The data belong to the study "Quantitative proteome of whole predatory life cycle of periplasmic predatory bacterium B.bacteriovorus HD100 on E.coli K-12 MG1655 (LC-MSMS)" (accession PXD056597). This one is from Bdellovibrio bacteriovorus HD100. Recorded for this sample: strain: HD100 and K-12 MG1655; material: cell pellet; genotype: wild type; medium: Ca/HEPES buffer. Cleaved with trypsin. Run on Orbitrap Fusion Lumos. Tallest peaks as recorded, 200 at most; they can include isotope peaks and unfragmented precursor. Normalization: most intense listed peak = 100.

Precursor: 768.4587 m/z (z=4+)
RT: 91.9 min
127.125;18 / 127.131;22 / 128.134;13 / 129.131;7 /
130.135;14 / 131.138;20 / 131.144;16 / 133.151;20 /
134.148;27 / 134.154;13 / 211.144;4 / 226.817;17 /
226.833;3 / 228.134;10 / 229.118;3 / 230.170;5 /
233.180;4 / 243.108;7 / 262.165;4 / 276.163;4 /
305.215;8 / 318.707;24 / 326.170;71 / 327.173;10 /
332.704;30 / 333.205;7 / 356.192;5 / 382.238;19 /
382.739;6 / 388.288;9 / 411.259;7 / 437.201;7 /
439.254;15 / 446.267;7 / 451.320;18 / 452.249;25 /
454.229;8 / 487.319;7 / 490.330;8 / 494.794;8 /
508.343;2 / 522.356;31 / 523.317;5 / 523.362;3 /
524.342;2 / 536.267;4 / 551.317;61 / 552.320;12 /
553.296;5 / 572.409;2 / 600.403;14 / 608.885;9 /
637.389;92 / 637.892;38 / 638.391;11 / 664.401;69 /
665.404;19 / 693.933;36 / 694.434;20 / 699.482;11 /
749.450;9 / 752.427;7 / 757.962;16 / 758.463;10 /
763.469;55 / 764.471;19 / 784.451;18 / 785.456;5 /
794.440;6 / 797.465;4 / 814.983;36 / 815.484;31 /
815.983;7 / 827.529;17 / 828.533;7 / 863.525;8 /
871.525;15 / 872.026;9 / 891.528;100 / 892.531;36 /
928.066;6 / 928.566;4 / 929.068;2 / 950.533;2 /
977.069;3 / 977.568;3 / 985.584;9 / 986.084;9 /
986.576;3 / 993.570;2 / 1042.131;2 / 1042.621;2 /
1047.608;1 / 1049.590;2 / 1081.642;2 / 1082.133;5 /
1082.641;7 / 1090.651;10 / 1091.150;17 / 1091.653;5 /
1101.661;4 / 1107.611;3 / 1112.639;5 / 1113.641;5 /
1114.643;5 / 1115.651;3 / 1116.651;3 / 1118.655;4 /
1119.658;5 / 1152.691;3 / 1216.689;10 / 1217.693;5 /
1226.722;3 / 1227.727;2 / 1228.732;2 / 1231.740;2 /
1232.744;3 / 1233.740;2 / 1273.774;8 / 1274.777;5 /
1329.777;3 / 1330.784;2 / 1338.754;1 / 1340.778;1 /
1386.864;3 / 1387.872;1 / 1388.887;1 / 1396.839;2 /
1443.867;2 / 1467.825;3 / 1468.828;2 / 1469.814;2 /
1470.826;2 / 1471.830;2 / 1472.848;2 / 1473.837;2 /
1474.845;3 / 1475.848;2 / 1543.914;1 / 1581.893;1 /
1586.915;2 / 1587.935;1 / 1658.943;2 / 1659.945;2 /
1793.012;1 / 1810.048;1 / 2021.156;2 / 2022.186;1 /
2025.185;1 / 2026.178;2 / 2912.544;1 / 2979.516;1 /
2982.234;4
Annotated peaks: 127.125 (reporter); 127.131 (reporter); 128.134 (reporter); 129.131 (reporter); 130.135 (reporter); 131.138 (reporter); 131.144 (reporter); 133.151 (reporter); 134.148 (reporter); 134.154 (reporter); 211.144 (PL internal); 228.134 (VQ internal); 229.118 (LD internal); 243.108 (NQ internal); 305.215 (cleaved tag); 326.170 (PLD internal); 327.173 (PLD internal isotope); 356.192 (LNQ internal); 439.254 (PLDL internal); 451.320 (y1); 452.249 (b1); 454.229 (QPLD internal); 487.319 (b2-CH4SO); 490.330 (GK(tmtpro) internal); 522.356 (y2); 523.317 (a2); 523.362 (y2 isotope); 551.317 (b2); 552.320 (b2 isotope); 600.403 (b3-CH4SO); 608.885 (y5++); 637.389 (y3); 638.391 (y3 isotope); 664.401 (b3); 665.404 (b3 isotope); 693.933 (y7++); 694.434 (y7++ isotope); 749.450 (y8-NH3++); 752.427 (GK(tmtpro)FD internal); 757.962 (y8++); 758.463 (y8++ isotope); 763.469 (b4); 764.471 (b4 isotope); 784.451 (y4); 785.456 (y4 isotope); 814.983 (y9++); 815.484 (y9++ isotope); 815.983 (y9++ 2nd isotope); 827.529 (b5-CH4SO); 828.533 (b5-CH4SO isotope); 871.525 (y10++); 872.026 (y10++ isotope); 891.528 (b5); 892.531 (b5 isotope); 928.066 (y11++); 928.566 (y11++ isotope); 929.068 (y11++ 2nd isotope); 977.069 (y12-NH3++); 977.568 (y12-NH3++ isotope); 985.584 (y12++); 986.084 (y12++ isotope); 1042.131 (y13++); 1081.642 (y14-H2O++); 1082.133 (y14-NH3++); 1082.641 (y14-NH3++ isotope); 1090.651 (y14++); 1091.150 (y14++ isotope); 1091.653 (y14++ 2nd isotope); 1101.661 (b7); 1152.691 (b8-CH4SO); 1216.689 (b8); 1217.693 (b8 isotope); 1273.774 (y6); 1274.777 (y6 isotope); 1329.777 (b9); 1330.784 (b9 isotope); 1386.864 (y7); 1387.872 (y7 isotope); 1388.887 (y7 2nd isotope)
Putative peptide: (tmtpro)-M(ox)VIVQPLDLLNQIGK(tmtpro)FDAK(tmtpro) (confidence 0.99)
Error: -0.8 ppm
Intensity explained: 79%
Bonds covered: 18 of 18
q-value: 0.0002
Stretches of unproven order: none